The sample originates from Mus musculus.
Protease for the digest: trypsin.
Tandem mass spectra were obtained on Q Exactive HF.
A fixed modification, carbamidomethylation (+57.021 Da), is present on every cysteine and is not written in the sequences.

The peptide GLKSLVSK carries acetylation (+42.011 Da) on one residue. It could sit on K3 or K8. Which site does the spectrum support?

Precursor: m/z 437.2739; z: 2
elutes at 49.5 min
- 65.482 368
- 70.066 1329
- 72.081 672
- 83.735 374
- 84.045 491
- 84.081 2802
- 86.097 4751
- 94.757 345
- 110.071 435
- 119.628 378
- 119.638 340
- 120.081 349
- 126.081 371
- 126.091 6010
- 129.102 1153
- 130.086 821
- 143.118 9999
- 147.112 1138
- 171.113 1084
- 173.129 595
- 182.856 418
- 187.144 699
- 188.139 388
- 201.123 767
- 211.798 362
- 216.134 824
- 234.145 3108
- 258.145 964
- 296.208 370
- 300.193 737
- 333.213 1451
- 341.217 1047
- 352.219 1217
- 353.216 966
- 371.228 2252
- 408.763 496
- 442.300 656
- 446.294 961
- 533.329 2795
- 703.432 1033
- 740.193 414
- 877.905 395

The fragment evidence, y2 at 234.145, y3 at 333.213 and y5 at 533.329, agrees with K3 but not with K8. Answer: K3 (GLK(ac)SLVSK).

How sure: 99%
Peak labels: 147.112 (y1) | 234.145 (y2) | 333.213 (y3) | 446.294 (y4) | 533.329 (y5) | 703.432 (y6) | 352.219 (y6++) | 408.763 (y7++) | 171.113 (b2) | 341.217 (b3) | 129.102 (y1-H2O) | 130.086 (y1-NH3) | 216.134 (y2-H2O) | 143.118 (a2) | 173.129 (internal SL-CO) | 201.123 (internal SL) | 258.145 (internal K(ac)S) | 300.193 (internal SLV) | 353.216 (internal LK(ac)S-H2O) | 371.228 (internal LK(ac)S) | 72.081 (Imm-V) | 84.081 (Imm-K-NH3) | 86.097 (Imm-L/I) | 126.091 (Imm-K(ac)-NH3)